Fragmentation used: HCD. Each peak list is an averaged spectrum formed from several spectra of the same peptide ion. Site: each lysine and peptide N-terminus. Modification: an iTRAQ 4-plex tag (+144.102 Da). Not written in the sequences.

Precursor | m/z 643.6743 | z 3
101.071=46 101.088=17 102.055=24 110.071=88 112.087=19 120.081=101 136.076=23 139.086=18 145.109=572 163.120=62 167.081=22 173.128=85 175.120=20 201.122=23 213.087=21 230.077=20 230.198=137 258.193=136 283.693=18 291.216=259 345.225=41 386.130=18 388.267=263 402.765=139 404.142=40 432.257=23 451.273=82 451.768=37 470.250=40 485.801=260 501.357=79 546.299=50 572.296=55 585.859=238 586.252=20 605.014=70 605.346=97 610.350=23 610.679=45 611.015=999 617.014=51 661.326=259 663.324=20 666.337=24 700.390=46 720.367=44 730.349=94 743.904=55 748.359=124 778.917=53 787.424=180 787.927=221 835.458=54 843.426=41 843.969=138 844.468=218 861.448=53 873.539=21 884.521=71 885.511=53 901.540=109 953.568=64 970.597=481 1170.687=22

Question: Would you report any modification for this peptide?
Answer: Yep: phosphorylation on S9.

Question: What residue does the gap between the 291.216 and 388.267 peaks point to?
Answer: The spacing comes out at 97.051. That corresponds to proline (P), residue mass 97.053.

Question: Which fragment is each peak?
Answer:
parent-H3PO4+++ 611.015
intact tag 145.109
y7-H3PO4 970.597
y2 388.267
y7-H3PO4++ 485.801
y1 291.216
b5 661.326
y9-H3PO4++ 585.859
y13-H3PO4++ isotope 787.927
y13-H3PO4++ 787.424
y5++ 402.765
a1 230.198
b1 258.193
b6 748.359
immonium F 120.081
b6-H2O 730.349
internal-SL-CO 173.128
y3 501.357
y12-H3PO4++ 743.904
b7 861.448
b4 546.299
y11-H3PO4++ 700.390
a6 720.367
b7-H2O 843.426
b2 345.225
internal-SSND 404.142
internal-SL 201.122
b3 432.257
y6-H3PO4 873.539
internal-ND 230.077
immonium R-NH3 112.087

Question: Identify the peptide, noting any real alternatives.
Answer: ISSNDSLPS[+79.9663]FRLPK
Assignment confidence: 0.99